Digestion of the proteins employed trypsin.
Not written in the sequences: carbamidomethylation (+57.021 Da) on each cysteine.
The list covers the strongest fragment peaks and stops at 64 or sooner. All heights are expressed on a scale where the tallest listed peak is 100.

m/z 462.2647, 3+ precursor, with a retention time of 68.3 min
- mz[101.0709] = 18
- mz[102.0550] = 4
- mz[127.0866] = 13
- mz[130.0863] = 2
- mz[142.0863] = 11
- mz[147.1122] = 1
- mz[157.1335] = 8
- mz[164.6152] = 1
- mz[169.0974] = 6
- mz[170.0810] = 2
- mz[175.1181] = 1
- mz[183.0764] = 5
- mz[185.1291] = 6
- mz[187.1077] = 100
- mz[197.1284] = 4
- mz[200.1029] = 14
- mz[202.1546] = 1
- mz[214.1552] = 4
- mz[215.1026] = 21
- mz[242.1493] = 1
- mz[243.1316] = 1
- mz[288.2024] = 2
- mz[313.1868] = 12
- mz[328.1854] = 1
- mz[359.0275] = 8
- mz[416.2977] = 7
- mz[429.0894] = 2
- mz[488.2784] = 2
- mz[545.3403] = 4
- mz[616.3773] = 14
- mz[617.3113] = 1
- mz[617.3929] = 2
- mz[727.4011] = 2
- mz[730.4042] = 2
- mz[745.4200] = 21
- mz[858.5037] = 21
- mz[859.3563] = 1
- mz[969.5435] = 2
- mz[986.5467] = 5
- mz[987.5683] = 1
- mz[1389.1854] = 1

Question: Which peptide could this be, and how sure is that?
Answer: {"DVLAQLEAELRK": "very high, 99%"}

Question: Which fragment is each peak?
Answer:
101.0709 immonium Q
102.0550 immonium E
130.0863 y1-NH3
147.1122 y1
157.1335 internal LA-CO
185.1291 internal LA
187.1077 a2
200.1029 internal AQ
214.1552 internal QL-CO
215.1026 b2
242.1493 internal QL
243.1316 internal LE
313.1868 internal LAQ
328.1854 b3
416.2977 y3
545.3403 y4
616.3773 y5
745.4200 y6
858.5037 y7
969.5435 y8-NH3

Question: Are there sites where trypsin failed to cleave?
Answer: 1 found, after R11.

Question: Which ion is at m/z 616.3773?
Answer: The ion observed at m/z 616.3773 is y5. It represents the last 5 residues (AELRK), charge 1+.

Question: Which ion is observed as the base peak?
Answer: m/z 187.1077, ion a2, the first 2 residues (DV), charge 1+, minus CO.

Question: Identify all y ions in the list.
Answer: y1, y3, y4, y5, y6 and y7.